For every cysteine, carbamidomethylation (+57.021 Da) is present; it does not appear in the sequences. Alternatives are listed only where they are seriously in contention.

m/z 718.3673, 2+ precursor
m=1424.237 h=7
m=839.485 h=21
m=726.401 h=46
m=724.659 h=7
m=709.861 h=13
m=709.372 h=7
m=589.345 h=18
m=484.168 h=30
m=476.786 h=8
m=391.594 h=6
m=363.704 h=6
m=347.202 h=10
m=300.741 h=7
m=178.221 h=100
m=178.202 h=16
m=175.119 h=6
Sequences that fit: {"[Gln->pyro-Glu]-QEQDLLHK[GG]TAR": "very high, 99%"}
Modifications: cyclisation to pyroglutamate on the N-terminus and a diglycine remnant of ubiquitin on K8
Calculated monoisotopic mass: 1434.7215 Da
Precursor error: -1.0 ppm
Cleavages seen: 6 of 10
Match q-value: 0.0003
Protein's organism: Homo sapiens
Fragment assignments: y1+ +R (175.12), y3+ +TA (347.20), y4+ +K[GG] (589.35), y5+ +H (726.40), y5++ (363.70), y6+ +L (839.49), y7++ +L (476.79), b4+ (484.17), parent-NH3++ (709.86)

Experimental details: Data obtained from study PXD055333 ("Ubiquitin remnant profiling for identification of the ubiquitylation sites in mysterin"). In terms of species, the sample is from Homo sapiens. Sample details: strain: HEK293T; material: cells; genotype: mysterin RING finger mutant (H4014N) overexpression; extract: K-ε-GG ubiquitin remnant peptide enrichment. Digestion of the proteins employed trypsin. MS instrument: Orbitrap Fusion Lumos | fragmentation: HCD.